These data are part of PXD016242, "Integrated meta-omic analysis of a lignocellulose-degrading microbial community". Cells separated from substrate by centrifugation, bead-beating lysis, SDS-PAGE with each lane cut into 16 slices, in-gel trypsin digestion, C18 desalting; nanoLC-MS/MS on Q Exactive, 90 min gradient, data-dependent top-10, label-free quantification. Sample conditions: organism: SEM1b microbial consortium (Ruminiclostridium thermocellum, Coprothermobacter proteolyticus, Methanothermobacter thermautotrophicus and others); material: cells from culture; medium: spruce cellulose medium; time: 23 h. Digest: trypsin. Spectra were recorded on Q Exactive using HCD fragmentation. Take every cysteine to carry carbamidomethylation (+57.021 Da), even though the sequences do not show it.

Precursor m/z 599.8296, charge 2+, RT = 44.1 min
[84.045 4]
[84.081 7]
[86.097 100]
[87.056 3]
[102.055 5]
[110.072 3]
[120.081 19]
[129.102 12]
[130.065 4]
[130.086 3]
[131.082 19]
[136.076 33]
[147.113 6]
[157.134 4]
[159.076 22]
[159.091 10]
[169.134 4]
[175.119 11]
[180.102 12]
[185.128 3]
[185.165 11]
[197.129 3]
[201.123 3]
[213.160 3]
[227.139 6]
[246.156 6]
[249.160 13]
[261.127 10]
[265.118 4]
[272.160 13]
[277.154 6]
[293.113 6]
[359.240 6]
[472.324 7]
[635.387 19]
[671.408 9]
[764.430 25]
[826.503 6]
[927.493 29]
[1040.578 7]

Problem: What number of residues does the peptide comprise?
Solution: Number of residues: 10.

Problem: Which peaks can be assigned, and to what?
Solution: 86.097 = immonium L/I, 136.076 = immonium Y, 927.493 = y7, 764.430 = y6, 159.076 = b2, 131.082 = a2, 635.387 = y5, 272.160 = b3, 249.160 = internal LY-CO, 175.119 = y1, 1040.578 = y8, 472.324 = y4, 293.113 = internal YE, 246.156 = y2, 277.154 = internal LY, 359.240 = y3, 102.055 = immonium E, 84.045 = immonium E-H2O, 157.134 = internal AL-CO, 265.118 = internal YE-CO, 185.128 = internal AL

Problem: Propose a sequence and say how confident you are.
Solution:
1. SALYEYLIAR	99%

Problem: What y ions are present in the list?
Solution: y1, y2, y3, y4, y5, y6, y7 and y8.